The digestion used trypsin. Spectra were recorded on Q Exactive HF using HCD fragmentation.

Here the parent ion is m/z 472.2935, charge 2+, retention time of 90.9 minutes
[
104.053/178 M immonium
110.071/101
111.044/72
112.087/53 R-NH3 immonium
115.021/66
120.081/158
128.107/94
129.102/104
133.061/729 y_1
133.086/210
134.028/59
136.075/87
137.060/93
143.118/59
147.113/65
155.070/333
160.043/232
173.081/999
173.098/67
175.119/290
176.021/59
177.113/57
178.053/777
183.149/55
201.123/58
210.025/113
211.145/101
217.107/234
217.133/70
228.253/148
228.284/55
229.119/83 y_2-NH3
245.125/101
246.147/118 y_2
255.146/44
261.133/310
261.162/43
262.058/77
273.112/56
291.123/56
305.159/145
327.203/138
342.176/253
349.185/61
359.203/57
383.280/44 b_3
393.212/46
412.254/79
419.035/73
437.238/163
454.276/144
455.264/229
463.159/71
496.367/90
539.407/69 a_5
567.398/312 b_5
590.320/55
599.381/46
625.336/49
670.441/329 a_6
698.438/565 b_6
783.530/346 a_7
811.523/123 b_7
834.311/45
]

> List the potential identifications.
1. RLLIAMLN (confidence 0.99)

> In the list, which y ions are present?
y1 and y2.